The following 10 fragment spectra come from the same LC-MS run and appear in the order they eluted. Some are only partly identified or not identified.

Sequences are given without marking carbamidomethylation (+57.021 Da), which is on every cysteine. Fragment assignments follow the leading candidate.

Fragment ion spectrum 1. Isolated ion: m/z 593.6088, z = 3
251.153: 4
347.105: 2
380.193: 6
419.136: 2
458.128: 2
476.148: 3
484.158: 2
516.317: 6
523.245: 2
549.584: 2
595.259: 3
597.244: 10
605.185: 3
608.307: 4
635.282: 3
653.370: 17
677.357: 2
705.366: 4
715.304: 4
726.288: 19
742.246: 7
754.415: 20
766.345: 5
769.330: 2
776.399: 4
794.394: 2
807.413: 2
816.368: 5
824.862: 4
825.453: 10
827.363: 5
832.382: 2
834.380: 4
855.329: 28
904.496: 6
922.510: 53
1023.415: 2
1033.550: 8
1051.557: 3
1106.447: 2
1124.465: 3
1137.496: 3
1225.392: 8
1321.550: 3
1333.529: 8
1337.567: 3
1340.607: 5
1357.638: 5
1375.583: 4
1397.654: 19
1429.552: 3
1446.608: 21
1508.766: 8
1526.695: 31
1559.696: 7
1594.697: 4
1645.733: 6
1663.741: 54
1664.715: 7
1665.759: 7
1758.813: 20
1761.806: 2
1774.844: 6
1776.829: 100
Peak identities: no assignments
Peptide: none found
Several fragments fit a peptide of similar m/z: IHEGCEEPATHNALAK, charge 3, m/z 592.95; its peaks: b3+ 380.193, y5+ 516.317, b5+ 597.244, y6+ 653.370, b6+ 726.288, y8+ 825.453, b7+ 855.329, y9+ 922.510, b9+ 1023.415, y10+ 1051.557, b10+ 1124.465, y13+ 1397.654, b13+ 1446.608, y14+ 1526.695, b14+ 1559.696, y15+ 1663.741

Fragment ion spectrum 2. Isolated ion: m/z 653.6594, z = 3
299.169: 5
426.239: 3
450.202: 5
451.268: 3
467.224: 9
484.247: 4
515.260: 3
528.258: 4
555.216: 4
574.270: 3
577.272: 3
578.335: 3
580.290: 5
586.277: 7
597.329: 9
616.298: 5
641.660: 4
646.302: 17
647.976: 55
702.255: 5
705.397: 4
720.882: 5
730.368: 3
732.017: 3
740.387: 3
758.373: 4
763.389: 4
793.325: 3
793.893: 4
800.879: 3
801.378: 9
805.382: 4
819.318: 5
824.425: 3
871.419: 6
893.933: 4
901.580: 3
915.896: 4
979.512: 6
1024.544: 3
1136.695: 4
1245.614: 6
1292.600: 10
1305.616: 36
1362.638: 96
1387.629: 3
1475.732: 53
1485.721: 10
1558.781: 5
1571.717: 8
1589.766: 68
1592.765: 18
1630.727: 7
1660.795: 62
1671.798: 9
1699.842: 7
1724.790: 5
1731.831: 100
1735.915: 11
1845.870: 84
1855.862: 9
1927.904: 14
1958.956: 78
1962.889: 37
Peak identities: no assignments
Peptide: unidentified

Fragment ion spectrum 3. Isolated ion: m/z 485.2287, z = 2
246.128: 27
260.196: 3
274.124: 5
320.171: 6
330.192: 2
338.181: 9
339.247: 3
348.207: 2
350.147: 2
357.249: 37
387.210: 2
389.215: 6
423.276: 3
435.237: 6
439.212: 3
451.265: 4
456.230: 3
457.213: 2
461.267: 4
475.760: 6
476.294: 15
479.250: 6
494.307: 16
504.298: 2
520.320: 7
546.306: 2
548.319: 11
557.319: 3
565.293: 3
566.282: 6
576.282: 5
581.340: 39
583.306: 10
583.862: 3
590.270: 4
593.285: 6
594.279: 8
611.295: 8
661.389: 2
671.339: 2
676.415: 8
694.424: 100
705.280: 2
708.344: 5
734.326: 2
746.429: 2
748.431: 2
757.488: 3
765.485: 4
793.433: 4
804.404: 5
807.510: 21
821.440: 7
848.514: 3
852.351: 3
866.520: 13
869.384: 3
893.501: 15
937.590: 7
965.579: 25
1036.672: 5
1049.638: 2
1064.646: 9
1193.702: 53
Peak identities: no assignments
Peptide: no confident match

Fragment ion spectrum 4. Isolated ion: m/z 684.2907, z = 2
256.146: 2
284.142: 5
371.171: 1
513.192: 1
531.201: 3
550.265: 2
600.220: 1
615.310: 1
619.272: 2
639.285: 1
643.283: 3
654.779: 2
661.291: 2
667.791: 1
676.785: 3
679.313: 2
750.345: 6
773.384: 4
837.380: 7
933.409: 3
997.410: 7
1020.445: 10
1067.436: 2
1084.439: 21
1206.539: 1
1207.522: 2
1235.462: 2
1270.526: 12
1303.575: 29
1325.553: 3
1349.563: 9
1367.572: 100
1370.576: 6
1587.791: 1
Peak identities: no assignments
Peptide: not identified

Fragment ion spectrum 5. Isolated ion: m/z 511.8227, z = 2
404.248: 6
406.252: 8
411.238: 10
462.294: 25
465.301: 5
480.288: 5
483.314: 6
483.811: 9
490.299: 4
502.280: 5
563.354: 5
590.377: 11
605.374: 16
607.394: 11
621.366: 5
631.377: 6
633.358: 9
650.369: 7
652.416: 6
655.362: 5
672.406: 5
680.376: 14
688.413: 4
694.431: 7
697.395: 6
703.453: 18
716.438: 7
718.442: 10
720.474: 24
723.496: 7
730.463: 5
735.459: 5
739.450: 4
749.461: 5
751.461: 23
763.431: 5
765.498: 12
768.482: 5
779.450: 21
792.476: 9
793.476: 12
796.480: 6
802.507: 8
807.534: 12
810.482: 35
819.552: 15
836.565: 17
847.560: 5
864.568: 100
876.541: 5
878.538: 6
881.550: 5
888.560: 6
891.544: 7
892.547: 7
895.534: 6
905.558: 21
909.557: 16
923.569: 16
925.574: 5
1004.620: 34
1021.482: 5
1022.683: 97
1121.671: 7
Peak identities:
ion	m/z
y3+ +KEK	404.248
y6+ +HGV	697.395
y7+ +V	796.480
y8+ +L	909.557
b8+	876.541
y6-NH3+	680.376
y7-NH3+	779.450
y8-H2O+	891.544
y8-NH3+	892.547
b7-NH3+	730.463
Peptide: ILVHGVKEK
Estimated probability: 0.80
Close rivals: n/a

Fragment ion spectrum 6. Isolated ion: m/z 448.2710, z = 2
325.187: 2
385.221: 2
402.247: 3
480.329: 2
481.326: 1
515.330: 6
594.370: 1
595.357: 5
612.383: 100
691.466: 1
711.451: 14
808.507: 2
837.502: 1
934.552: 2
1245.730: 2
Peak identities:
ion	m/z
y5+	515.330
y6+ +P	612.383
y6-NH3+	595.357
Peptide: VPSPGLLGR
Estimated probability: 0.70
Close rivals: n/a

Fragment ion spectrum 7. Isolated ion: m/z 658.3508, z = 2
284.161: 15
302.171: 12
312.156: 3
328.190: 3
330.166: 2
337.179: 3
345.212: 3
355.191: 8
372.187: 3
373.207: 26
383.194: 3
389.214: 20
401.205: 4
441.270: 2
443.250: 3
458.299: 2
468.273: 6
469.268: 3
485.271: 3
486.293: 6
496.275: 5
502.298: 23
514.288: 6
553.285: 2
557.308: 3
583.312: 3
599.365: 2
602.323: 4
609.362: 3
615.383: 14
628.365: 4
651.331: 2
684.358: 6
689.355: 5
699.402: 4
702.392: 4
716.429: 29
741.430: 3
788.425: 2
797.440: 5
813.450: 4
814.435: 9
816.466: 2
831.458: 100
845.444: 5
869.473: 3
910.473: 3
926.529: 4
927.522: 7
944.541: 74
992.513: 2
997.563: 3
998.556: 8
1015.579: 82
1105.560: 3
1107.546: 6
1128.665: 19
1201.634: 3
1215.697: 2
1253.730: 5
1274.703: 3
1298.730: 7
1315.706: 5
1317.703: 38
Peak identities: no assignments
Peptide: unassigned
Several fragments fit a peptide of similar m/z: TSIAIDTIINQK, charge 2, m/z 658.88; its peaks: b3+ 302.171, b4+ 373.207, y3+ 389.214, b5+ 486.293, y4+ 502.298, y5+ 615.383, y6+ 716.429, y7+ 831.458, y8+ 944.541, y9+ 1015.579, y10+ 1128.665, y11+ 1215.697

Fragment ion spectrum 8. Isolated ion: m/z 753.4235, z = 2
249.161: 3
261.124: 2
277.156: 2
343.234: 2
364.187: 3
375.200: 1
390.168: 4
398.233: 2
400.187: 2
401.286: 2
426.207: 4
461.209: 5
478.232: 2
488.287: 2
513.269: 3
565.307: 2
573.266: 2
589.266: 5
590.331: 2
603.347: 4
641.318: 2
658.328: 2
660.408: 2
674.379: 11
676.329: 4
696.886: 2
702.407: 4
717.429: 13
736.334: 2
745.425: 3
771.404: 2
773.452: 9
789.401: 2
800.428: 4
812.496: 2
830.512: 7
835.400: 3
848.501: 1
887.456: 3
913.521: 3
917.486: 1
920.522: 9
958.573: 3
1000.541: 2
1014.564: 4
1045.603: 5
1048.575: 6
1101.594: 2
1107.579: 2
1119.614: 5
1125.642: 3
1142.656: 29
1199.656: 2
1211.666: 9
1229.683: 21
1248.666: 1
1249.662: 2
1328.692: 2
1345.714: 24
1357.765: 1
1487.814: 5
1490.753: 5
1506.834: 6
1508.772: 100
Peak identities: no assignments
Peptide: no peptide assigned

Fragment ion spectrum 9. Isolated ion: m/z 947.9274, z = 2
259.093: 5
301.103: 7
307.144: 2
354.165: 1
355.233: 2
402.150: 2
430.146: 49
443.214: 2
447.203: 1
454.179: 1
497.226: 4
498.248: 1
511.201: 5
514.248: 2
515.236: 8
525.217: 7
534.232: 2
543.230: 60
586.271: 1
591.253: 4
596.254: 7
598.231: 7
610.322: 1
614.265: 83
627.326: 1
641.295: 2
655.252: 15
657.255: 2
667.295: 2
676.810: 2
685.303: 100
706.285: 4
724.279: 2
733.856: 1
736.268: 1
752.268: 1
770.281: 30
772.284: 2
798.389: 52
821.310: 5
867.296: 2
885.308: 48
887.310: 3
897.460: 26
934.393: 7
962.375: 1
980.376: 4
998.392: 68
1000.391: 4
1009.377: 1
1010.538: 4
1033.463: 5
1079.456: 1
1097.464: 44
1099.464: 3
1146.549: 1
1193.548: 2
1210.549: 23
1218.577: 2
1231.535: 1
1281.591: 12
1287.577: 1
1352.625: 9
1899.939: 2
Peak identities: no assignments
Peptide: no peptide assigned

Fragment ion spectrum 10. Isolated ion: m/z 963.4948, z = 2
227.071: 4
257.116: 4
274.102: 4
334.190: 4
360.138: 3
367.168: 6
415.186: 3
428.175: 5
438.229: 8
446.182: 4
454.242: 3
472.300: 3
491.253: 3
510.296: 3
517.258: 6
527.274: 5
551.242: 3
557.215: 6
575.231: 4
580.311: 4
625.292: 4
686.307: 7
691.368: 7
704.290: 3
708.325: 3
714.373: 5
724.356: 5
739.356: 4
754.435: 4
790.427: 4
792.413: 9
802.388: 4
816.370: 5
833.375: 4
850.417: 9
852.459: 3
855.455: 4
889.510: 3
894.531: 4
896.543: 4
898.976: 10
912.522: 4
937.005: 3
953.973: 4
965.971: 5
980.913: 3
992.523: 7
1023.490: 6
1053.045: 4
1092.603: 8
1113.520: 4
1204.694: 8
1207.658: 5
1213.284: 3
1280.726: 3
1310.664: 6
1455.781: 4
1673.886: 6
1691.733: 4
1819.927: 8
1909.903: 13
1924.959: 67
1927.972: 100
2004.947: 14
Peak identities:
ion	m/z
y7+	691.368
y8+ +T	792.413
y10+ +SL	992.523
y12+ +LV	1204.694
y18++	898.976
b6+	575.231
b6-H2O+	557.215
b7-H2O+	704.290
a3+	274.102
Peptide: EGDTATFLVSLTSGSLAEK
Estimated probability: 0.65
Close rivals: n/a

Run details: Sample source (organism): Mus musculus. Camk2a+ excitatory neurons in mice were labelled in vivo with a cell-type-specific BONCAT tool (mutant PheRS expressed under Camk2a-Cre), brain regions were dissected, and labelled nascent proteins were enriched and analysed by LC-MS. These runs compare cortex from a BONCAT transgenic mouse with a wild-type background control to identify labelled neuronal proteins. Experimental condition: extract: BONCAT-labelled protein enrichment (DBCO beads). Peptides were generated by digestion with trypsin. The instrument was timsTOF Pro.